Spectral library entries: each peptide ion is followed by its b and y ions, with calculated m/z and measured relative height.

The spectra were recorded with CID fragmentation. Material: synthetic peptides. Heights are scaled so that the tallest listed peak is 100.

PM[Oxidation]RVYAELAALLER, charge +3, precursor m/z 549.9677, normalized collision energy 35
[175.1190,3] = y1
[201.1019,2] = b3^2+
[245.0954,2] = b2
[265.6685,2] = y4^2+
[301.1870,2] = y5^2+
[304.1616,13] = y2
[332.1678,4] = b5^2+
[336.7056,4] = y6^2+
[367.6863,8] = b6^2+
[393.2476,5] = y7^2+
[401.1966,4] = b3
[417.2456,51] = y3
[432.2076,35] = b7^2+
[457.7689,1] = y8^2+
[488.7497,65] = b8^2+
[493.2875,9] = y9^2+
[500.2650,10] = b4
[524.2682,100] = b9^2+
[530.3297,73] = y4
[559.7868,31] = b10^2+
[601.3668,78] = y5
[616.3288,15] = b11^2+
[624.3533,2] = y11^2+
[663.3283,6] = b5
[672.4039,68] = y6
[702.4039,4] = y12^2+
[734.3654,8] = b6
[737.3922,5] = b13^2+
[775.9216,2] = y13^2+
[785.4880,22] = y7
[863.4080,19] = b7
[914.5306,4] = y8
[976.4921,5] = b8
[985.5677,2] = y9
[1047.5292,2] = b9
[1118.5663,2] = b10

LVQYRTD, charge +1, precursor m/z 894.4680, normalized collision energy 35
[341.2183,19] = b3
[391.1936,5] = y3
[504.2816,8] = b4
[554.2569,12] = y4
[660.3828,100] = b5
[682.3155,6] = y5
[761.4304,91] = b6
[781.3839,6] = y6

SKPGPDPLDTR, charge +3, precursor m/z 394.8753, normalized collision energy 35
[216.1343,17] = b2
[276.1666,18] = y2
[291.6477,14] = b6^2+
[301.1689,27] = y5^2+
[340.1741,3] = b7^2+
[454.2296,5] = b9^2+
[467.2613,1] = b5
[484.2458,100] = y9^2+
[504.2776,4] = y4
[582.2882,12] = b6
[601.3304,10] = y5

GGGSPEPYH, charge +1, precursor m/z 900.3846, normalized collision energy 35
[319.1401,4] = y2
[416.1928,100] = y3
[485.1991,5] = b6
[582.2518,3] = b7
[642.2882,78] = y5
[729.3203,10] = y6
[745.3151,53] = b8
[786.3417,19] = y7
[843.3632,3] = y8

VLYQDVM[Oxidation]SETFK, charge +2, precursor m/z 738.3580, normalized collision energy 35
[213.1598,1] = b2
[294.1812,2] = y2
[376.2231,5] = b3
[395.2289,7] = y3
[504.2816,5] = b4
[524.2715,5] = y4
[550.7501,4] = y9^2+
[611.3035,12] = y5
[619.3086,9] = b5
[632.2817,100] = y10^2+
[688.8237,10] = y11^2+
[718.3770,6] = b6
[758.3389,15] = y6
[857.4073,14] = y7
[865.4124,6] = b7
[952.4445,2] = b8
[972.4343,44] = y8
[1081.4871,4] = b9
[1100.4928,28] = y9
[1182.5347,5] = b10
[1263.5562,22] = y10
[1329.6031,3] = b11

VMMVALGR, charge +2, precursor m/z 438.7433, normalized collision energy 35
[175.1190,1] = y1
[231.1162,33] = b2
[232.1404,11] = y2
[323.6889,7] = y6^2+
[345.2245,11] = y3
[362.1566,16] = b3
[389.2091,3] = y7^2+
[416.2616,35] = y4
[461.2251,13] = b4
[515.3300,27] = y5
[532.2622,7] = b5
[645.3463,9] = b6
[646.3705,100] = y6
[702.3677,1] = b7
[777.4109,4] = y7